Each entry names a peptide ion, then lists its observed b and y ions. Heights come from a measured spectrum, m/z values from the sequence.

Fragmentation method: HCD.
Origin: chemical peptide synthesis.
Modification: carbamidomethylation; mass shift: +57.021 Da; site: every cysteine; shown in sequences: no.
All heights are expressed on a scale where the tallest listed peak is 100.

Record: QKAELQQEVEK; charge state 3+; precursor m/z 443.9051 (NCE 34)
147.113 100 y1
257.161 8 b2
276.155 100 y2
285.666 10 b5++
328.198 14 b3
349.695 3 b6++
375.224 94 y3
437.237 3 y7++
457.241 37 b4
504.266 71 y4
570.325 33 b5
632.325 77 y5
698.383 10 b6
760.384 21 y6
873.468 8 y7
1002.510 3 y8
1073.547 3 y9

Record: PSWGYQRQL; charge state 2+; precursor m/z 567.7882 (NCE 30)
132.102 2 y1
185.092 48 b2
371.171 5 b3
416.262 9 y3
428.193 6 b4
475.746 18 y7++
502.241 13 b8++
519.262 3 y8++
544.320 18 y4
591.256 2 b5
707.383 24 y5
764.405 100 y6
875.416 4 b7
950.484 84 y7
1037.516 88 y8

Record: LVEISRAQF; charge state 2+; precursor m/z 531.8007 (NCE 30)
166.086 5 y1
213.160 34 b2
342.202 11 b3
521.283 3 y4
608.315 21 y5
698.420 2 b6
721.399 27 y6
850.442 100 y7
897.515 3 b8
949.510 9 y8

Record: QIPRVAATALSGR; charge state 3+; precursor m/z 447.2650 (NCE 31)
175.119 10 y1
232.140 2 y2
242.150 3 b2
319.172 16 y3
432.257 17 y4
495.304 2 b4
501.296 1 y10++
503.294 11 y5
549.823 100 y11++
604.341 6 y6
606.365 3 y12++
675.378 4 y7
736.446 2 b7
746.416 5 y8
845.484 2 y9

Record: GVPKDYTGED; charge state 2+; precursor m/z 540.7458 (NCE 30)
134.045 23 y1
157.097 19 b2
263.087 4 y2
320.109 5 y3
421.157 3 y4
462.701 100 y8++
584.220 1 y5
660.335 1 b6
699.247 2 y6
761.383 2 b7
818.404 4 b8
827.342 5 y7
924.395 56 y8
947.447 4 b9